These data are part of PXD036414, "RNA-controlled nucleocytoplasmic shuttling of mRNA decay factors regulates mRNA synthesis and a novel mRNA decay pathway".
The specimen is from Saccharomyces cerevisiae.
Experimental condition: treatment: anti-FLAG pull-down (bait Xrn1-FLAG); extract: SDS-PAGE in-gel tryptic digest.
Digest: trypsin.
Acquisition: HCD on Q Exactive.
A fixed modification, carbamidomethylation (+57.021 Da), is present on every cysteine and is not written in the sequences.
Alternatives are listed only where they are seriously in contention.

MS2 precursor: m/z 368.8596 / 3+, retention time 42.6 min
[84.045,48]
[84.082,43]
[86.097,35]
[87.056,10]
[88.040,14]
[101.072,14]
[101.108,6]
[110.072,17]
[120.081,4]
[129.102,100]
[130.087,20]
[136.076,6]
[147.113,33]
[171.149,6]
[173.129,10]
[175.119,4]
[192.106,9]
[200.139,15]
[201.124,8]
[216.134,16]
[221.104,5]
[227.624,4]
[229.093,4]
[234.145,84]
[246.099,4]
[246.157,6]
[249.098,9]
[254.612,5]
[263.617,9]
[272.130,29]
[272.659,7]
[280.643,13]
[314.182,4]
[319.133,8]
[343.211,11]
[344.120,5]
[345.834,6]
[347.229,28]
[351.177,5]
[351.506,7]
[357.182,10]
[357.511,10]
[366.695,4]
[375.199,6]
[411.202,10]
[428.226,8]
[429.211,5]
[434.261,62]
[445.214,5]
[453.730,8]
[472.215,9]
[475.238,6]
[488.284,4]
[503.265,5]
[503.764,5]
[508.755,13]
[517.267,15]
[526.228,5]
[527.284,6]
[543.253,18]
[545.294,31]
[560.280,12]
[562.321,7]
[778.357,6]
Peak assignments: 147.113 = y(1) +K; 234.145 = y(2) +S; 347.229 = y(3) +L; 434.261 = y(4) +S; 562.321 = y(5) +Q; 517.267 = y(9)^2; 200.139 = b(2) +AK; 314.182 = b(3) +N; 428.226 = b(4) +N; 543.253 = b(5) +D; 272.130 = b(5)^2; 129.102 = y(1)-18; 130.087 = y(1)-17; 216.134 = y(2)-18; 545.294 = y(5)-17; 272.659 = y(5)-18^2; 508.755 = y(9)-17^2; 411.202 = b(4)-17; 526.228 = b(5)-17; 263.617 = b(5)-17^2; 173.129 = int SL-28; 201.124 = int SL; 229.093 = int NN; 344.120 = int NND; 472.215 = int KNND; 84.045 = immonium Q-17; 84.082 = immonium K-17; 86.097 = immonium L/I; 87.056 = immonium N; 88.040 = immonium D; 101.072 = immonium Q; 101.108 = immonium K
Candidates:
1. AKNNDQSLSK: 99%
Intensity explained: 77%; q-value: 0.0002; From protein: RNA polymerase-associated protein RTF1 (RTF1, P53064); Neutral mass: 1103.557 Da